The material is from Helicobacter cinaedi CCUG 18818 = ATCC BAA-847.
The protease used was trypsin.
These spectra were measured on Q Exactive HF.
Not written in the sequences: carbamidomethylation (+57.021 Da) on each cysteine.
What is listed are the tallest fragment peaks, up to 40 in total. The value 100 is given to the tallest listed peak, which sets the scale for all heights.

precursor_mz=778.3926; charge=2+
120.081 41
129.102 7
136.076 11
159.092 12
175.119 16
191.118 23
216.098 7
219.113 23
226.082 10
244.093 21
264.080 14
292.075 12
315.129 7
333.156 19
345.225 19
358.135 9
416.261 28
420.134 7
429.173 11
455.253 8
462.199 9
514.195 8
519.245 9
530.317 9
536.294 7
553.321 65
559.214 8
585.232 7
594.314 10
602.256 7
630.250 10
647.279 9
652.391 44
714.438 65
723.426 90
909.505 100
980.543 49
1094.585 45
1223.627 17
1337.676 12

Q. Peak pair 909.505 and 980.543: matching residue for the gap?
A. The residue mass of alanine (A) is 71.037, which matches the gap of 71.038.

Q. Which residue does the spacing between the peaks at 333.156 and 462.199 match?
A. The difference is 129.043, which corresponds to glutamate (E), residue mass 129.043.

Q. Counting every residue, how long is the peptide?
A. The peptide has 14 residues.

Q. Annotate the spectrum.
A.
- 175.119: y1 +R
- 345.225: y3 +GL
- 416.261: y4 +A
- 553.321: y5 +H
- 652.391: y6 +V
- 723.426: y7 +A
- 909.505: y8 +W
- 455.253: y8++
- 980.543: y9 +A
- 1094.585: y10 +N
- 1223.627: y11 +E
- 1337.676: y12 +N
- 219.113: b2 +FA
- 333.156: b3 +N
- 462.199: b4 +E
- 647.279: b6 +NA
- 536.294: y5-NH3
- 559.214: b5-NH3
- 630.250: b6-NH3
- 191.118: a2
- 216.098: int NE-CO
- 226.082: int NE-H2O
- 244.093: int NE
- 315.129: int ANE
- 358.135: int NEN
- 429.173: int ANEN
- 120.081: imm F
- 159.092: imm W

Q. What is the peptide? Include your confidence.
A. FANENAWAVHAGLR, 99%

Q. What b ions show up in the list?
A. b2, b3, b4 and b6.

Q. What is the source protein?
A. 50 kDa outer membrane protein (HCCG_01314, A0ABN0BB14), residues 352 to 365 (shared; other genes: 1).